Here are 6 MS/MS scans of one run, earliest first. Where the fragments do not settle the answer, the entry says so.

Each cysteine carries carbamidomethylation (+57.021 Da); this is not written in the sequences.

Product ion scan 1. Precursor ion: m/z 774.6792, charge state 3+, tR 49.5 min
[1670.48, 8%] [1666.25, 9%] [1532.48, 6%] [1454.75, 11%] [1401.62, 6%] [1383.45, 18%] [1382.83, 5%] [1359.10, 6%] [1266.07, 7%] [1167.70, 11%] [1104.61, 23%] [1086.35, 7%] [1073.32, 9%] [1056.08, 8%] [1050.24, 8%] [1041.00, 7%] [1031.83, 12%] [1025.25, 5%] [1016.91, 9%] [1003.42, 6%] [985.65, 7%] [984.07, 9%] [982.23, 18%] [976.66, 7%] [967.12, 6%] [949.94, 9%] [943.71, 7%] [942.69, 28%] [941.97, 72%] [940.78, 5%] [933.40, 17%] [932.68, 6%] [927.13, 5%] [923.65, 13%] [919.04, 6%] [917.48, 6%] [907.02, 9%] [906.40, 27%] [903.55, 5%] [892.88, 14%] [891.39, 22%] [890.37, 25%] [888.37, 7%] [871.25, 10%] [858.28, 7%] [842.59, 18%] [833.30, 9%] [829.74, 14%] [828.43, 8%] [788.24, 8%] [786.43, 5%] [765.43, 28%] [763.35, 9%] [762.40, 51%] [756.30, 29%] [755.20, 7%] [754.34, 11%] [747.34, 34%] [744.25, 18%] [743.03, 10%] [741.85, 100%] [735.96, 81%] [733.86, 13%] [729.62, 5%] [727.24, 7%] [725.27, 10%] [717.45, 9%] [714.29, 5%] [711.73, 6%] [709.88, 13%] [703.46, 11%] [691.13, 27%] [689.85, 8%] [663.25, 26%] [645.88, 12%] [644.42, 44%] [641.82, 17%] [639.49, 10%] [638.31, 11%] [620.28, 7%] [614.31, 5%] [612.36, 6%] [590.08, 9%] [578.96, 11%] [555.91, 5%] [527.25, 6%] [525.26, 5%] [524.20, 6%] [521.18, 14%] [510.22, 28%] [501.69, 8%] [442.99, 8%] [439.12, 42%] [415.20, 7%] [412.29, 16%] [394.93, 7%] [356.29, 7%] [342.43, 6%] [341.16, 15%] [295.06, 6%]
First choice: LQLDGSLTLN[Deamidated]SS[Phospho]SSSLQAS[Phospho]PR
Estimated probability: 0.55
Could also be: LQLDGSLTLNS[Phospho]SSSSLQAS[Phospho]PR picked at isotope +1 [0.10]; LQLDGSLTLNSS[Phospho]SSSLQAS[Phospho]PR picked at isotope +1 [0.05]; LQLDGSLTLNSSS[Phospho]SSLQAS[Phospho]PR picked at isotope +1 [0.05]
Peak assignments for the first candidate: 341.16 = y3-H3PO4; 412.29 = y4-H3PO4; 439.12 = y3; 510.22 = y4; 527.25 = b5; 590.08 = y10²⁺; 614.31 = b6; 620.28 = y5-H2O; 638.31 = y5; 691.13 = y12²⁺; 727.24 = b7; 733.86 = b14-H2O²⁺; 741.85 = precursor-H3PO4³⁺; 747.34 = y13²⁺; 786.43 = b15²⁺; 828.43 = b8; 907.02 = b17²⁺; 923.65 = b9-H2O; 927.13 = y17²⁺; 933.40 = b18-H2O²⁺; 942.69 = b18²⁺; 1016.91 = b19-H2O²⁺; 1041.00 = y19²⁺; 1056.08 = y20-H3PO4²⁺

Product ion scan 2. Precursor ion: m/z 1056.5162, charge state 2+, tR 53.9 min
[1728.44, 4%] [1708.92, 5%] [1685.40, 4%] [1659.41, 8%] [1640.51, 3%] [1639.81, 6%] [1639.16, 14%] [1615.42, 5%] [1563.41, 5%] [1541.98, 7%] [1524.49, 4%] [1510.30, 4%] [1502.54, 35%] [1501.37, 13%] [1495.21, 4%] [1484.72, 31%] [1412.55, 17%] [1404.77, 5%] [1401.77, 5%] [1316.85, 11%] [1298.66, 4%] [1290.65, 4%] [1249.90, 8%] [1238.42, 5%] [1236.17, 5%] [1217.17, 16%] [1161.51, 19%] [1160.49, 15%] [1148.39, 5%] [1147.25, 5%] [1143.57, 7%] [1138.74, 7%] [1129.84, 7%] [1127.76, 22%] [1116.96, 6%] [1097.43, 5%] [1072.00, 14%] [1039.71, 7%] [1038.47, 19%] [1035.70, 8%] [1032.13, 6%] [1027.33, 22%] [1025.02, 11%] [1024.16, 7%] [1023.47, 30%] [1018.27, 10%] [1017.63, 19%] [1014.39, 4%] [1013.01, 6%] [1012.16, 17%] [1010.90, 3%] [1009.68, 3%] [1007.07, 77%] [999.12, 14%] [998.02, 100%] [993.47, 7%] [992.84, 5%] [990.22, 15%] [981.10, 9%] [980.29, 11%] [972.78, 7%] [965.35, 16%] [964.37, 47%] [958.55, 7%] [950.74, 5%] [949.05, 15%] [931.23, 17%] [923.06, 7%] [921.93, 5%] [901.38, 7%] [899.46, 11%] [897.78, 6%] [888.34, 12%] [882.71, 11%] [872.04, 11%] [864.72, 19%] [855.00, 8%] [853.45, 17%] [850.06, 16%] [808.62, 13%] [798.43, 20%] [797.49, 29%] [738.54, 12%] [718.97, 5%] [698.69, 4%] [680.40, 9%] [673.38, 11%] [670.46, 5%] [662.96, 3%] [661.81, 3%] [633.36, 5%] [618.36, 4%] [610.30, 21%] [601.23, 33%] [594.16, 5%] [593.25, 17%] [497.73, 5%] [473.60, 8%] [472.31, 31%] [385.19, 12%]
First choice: LVGLNLSSS[Phospho]PVS[Phospho]PVESPLR picked at isotope +1
Estimated probability: 0.60
Could also be: LVGLNLSS[Phospho]SPVS[Phospho]PVESPLR picked at isotope +1 [0.30]; LVGLNLS[Phospho]SSPVS[Phospho]PVESPLR picked at isotope +1 [0.10]
The peaks do not settle the modification site.
Peak assignments for the first candidate: 385.19 = y3; 472.31 = y4; 593.25 = b6-NH3; 594.16 = b6-NH3 iso1; 601.23 = y5; 610.30 = b6; 680.40 = b7-NH3; 797.49 = y7; 853.45 = b9-H3PO4; 864.72 = y15²⁺; 964.37 = y8; 965.35 = y8 iso1; 1007.07 = precursor-H3PO4²⁺; 1143.57 = y10-NH3; 1160.49 = y10; 1412.55 = b14-H3PO4; 1639.81 = b15

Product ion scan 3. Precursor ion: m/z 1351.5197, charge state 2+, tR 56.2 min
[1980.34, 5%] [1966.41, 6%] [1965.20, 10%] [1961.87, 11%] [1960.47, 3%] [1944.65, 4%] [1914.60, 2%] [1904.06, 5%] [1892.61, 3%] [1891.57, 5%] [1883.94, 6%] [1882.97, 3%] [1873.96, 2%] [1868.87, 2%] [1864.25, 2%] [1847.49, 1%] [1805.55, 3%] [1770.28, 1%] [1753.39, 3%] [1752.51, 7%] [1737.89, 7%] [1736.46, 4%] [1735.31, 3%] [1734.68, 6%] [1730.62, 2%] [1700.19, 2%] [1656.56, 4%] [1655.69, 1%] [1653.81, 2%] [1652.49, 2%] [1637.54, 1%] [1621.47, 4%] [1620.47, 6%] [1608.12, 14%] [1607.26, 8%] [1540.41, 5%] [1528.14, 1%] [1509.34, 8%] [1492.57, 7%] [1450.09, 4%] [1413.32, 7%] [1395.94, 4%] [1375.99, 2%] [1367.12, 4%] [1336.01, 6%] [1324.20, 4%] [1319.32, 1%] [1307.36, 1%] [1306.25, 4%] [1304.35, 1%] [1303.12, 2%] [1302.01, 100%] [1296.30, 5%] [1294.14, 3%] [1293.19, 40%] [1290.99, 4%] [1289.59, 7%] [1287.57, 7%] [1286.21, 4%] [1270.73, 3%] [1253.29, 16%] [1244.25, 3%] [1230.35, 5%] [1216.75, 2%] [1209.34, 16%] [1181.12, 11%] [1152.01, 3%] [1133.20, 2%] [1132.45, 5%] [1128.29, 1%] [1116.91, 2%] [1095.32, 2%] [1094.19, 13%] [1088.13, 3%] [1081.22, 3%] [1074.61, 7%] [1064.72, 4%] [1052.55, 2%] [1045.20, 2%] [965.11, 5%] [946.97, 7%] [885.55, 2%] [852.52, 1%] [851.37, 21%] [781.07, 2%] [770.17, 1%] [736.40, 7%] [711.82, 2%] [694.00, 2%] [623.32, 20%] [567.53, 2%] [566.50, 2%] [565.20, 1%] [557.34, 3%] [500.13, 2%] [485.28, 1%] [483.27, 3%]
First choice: GLAVAGGGES[Phospho]SDS[Phospho]EDDGWDIGYLDR picked at isotope +1
Estimated probability: 0.50
Could also be: GLAVAGGGES[Phospho]S[Phospho]DSEDDGWDIGYLDR picked at isotope +1 [0.25]; GLAVAGGGESS[Phospho]DS[Phospho]EDDGWDIGYLDR picked at isotope +1 [0.25]
The peaks do not settle the modification site.
Peak assignments for the first candidate: 623.32 = y5; 736.40 = y6; 781.07 = b10-H3PO4; 851.37 = y7; 852.52 = y7 iso1; 1081.22 = b12; 1094.19 = y9; 1095.32 = y9 iso1; 1181.12 = y21²⁺; 1209.34 = y10; 1302.01 = precursor-H3PO4²⁺; 1492.57 = b15; 1509.34 = b16-H3PO4; 1607.26 = b16; 1620.47 = y13; 1621.47 = y13 iso1; 1637.54 = y14-H3PO4; 1752.51 = b18-H3PO4; 1753.39 = b18-H3PO4 iso1; 1805.55 = y15-NH3; 1891.57 = y16-H3PO4; 1892.61 = y16-H3PO4 iso1; 1965.20 = b19

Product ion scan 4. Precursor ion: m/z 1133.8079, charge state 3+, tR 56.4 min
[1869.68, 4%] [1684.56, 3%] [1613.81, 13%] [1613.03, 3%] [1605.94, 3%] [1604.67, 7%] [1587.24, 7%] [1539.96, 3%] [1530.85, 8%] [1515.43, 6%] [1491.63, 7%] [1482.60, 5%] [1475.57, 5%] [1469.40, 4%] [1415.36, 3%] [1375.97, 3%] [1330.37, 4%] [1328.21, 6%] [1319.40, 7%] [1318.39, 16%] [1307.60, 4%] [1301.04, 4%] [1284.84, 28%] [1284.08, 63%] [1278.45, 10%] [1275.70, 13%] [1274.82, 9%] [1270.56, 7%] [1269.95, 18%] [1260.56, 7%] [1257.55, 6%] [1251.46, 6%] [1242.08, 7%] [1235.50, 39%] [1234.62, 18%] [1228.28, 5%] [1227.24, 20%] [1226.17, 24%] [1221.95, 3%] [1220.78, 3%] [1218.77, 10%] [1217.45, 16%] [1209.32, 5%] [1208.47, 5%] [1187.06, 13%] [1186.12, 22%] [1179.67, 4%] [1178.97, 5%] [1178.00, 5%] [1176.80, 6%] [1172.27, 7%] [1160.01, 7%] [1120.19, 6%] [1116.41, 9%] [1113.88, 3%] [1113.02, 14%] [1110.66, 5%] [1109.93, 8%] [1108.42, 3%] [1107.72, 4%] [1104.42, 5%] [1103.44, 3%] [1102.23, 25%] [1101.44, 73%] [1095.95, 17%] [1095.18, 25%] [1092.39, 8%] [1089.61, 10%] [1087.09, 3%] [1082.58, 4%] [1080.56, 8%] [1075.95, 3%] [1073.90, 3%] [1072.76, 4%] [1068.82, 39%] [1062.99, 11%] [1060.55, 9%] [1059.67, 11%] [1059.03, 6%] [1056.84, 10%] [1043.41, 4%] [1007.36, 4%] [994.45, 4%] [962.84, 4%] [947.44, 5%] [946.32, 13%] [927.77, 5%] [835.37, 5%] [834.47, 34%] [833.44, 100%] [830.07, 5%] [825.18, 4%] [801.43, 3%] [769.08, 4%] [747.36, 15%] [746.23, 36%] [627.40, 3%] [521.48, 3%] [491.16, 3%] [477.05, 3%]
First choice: LLGSSDDLS[Phospho]S[Phospho]DS[Phospho]EGHIAEESALLSPQQAFR
Estimated probability: 0.40
Could also be: LLGSS[Phospho]DDLS[Phospho]S[Phospho]DSEGHIAEESALLSPQQAFR [0.10]; LLGS[Phospho]S[Phospho]DDLSS[Phospho]DSEGHIAEESALLSPQQAFR [0.05]; LLGS[Phospho]SDDLS[Phospho]S[Phospho]DSEGHIAEESALLSPQQAFR [0.05]
The peaks do not settle the modification site.
Peak assignments for the first candidate: 746.23 = y6; 747.36 = y6 iso1; 801.43 = b8; 833.44 = y7; 834.47 = y7 iso1; 946.32 = y8; 947.44 = y8 iso1; 962.84 = b17²⁺; 1059.67 = y9; 1101.44 = precursor-H3PO4³⁺; 1217.45 = y11; 1218.77 = b22-H2O²⁺ or b22-NH3²⁺; 1235.50 = b23-H3PO4²⁺; 1274.82 = b23-H2O²⁺; 1278.45 = b24-H3PO4²⁺; 1284.08 = b23²⁺; 1307.60 = y23-H3PO4²⁺; 1318.39 = b24-H2O²⁺; 1375.97 = b25²⁺; 1475.57 = y13; 1587.24 = y28²⁺; 1613.03 = b29²⁺

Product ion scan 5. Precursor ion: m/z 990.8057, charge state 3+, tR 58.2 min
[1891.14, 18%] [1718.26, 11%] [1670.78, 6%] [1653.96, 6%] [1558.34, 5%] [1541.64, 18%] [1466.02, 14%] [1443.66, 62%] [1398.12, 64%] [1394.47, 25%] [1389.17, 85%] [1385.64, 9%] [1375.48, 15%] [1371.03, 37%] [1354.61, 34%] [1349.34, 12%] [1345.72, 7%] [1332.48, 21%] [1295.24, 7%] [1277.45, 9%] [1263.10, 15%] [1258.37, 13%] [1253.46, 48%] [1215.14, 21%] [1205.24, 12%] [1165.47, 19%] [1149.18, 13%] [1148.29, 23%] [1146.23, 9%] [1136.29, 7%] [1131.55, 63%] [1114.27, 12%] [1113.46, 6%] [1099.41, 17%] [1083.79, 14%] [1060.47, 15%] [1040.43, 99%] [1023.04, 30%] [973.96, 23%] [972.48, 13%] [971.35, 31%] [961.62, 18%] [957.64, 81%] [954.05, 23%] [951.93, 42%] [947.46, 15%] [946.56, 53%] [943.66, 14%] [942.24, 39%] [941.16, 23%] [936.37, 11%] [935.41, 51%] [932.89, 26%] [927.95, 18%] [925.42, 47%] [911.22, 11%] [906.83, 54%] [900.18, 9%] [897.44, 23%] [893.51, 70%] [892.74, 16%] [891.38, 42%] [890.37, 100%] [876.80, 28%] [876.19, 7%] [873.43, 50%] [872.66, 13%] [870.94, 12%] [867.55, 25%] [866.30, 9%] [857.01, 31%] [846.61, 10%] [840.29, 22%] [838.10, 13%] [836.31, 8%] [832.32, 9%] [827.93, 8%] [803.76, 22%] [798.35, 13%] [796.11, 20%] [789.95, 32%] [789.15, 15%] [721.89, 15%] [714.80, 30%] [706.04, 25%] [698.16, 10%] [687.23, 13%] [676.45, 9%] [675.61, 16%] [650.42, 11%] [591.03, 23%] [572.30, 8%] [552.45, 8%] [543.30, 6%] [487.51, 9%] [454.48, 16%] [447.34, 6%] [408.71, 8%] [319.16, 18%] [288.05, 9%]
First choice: LPTPQLS[Phospho]LEDSIS[Phospho]PLSAAVSQDIQGSR picked at isotope +1
Estimated probability: 0.45
Could also be: LPTPQLS[Phospho]LEDS[Phospho]ISPLSAAVSQDIQGSR picked at isotope +1 [0.20]; LPTPQLSLEDS[Phospho]IS[Phospho]PLSAAVSQDIQGSR picked at isotope +1 [0.15]; LPT[Phospho]PQLSLEDSIS[Phospho]PLSAAVSQDIQGSR picked at isotope +1 [0.15]
The peaks do not settle the modification site.
Peak assignments for the first candidate: 319.16 = y3; 447.34 = y4; 543.30 = y5-NH3; 650.42 = b6; 706.04 = y14-H2O²⁺; 714.80 = y14²⁺; 798.35 = y15²⁺; 867.55 = b15-H2O²⁺; 870.94 = b16-H3PO4²⁺; 876.80 = b15²⁺; 890.37 = y8; 891.38 = y8 iso1; 906.83 = b17-H3PO4²⁺ or y18-H3PO4²⁺; 942.24 = b18-H3PO4²⁺; 946.56 = b17-H2O²⁺; 957.64 = precursor-H3PO4³⁺; 961.62 = b9-H3PO4; 1040.43 = b19²⁺; 1060.47 = y10; 1099.41 = b21-H3PO4²⁺; 1113.46 = y11-H2O; 1131.55 = y11; 1148.29 = b21²⁺; 1277.45 = b24-H3PO4²⁺; 1345.72 = b25-H2O²⁺; 1349.34 = b26-H3PO4²⁺; 1354.61 = b25²⁺; 1389.17 = b26-H2O²⁺; 1398.12 = b26²⁺; 1443.66 = b13-H3PO4; 1541.64 = b13; 1653.96 = b15-H3PO4

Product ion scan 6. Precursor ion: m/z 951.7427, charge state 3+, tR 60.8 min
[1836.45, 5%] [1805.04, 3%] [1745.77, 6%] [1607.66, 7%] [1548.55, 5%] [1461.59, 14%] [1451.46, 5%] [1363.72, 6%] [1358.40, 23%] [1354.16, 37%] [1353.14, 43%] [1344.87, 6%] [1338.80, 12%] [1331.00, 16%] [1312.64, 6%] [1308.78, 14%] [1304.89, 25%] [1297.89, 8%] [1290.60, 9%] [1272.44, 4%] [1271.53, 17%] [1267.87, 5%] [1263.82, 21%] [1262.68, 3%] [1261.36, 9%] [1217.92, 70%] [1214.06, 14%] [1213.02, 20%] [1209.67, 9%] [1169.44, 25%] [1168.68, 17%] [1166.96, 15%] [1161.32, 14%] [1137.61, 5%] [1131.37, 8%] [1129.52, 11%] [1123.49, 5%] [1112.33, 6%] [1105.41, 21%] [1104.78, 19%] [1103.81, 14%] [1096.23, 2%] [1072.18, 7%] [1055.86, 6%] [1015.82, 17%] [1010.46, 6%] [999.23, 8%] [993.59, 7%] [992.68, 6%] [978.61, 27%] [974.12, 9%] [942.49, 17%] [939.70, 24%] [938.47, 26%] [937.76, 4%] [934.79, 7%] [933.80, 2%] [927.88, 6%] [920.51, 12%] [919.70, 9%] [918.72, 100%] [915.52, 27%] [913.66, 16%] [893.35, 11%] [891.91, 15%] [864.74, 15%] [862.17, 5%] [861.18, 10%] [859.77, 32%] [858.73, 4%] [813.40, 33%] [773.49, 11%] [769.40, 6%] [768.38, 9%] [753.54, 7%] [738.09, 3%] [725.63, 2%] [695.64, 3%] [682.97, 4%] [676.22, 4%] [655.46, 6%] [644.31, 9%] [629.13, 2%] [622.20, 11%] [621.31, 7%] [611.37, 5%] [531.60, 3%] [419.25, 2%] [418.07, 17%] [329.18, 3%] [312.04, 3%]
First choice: VVIDSDTEDS[Phospho]GS[Phospho]DENLDQELLSLAK picked at isotope +1
Estimated probability: 0.55
Could also be: VVIDS[Phospho]DT[Phospho]EDSGSDENLDQELLSLAK picked at isotope +1 [0.15]; VVIDS[Phospho]DTEDSGS[Phospho]DENLDQELLSLAK picked at isotope +1 [0.10]; VVIDS[Phospho]DTEDS[Phospho]GSDENLDQELLSLAK picked at isotope +1 [0.10]
The peaks do not settle the modification site.
Peak assignments for the first candidate: 312.04 = b3; 418.07 = y4; 419.25 = y4 iso1; 611.37 = b6-H2O; 629.13 = b6; 644.31 = y6; 773.49 = y7; 813.40 = b15-H3PO4²⁺; 918.72 = precursor-H3PO4³⁺; 1055.86 = b19-H3PO4²⁺; 1104.78 = b19²⁺; 1123.49 = b10-H2O; 1129.52 = y10; 1217.92 = b21²⁺; 1261.36 = b22²⁺; 1304.89 = b24-H3PO4²⁺; 1353.14 = b24²⁺; 1836.45 = b16

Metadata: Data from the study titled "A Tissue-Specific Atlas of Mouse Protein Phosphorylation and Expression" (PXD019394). Sample from Mus musculus. The sample: run type: fraction series; material: testis; extract: phosphopeptides, SCX-IMAC enrichment; fraction: 1. The digest was prepared with trypsin. Fragmentation: CID; instrument: LTQ Orbitrap. MS2 resolution: low (0.5 m/z tolerance).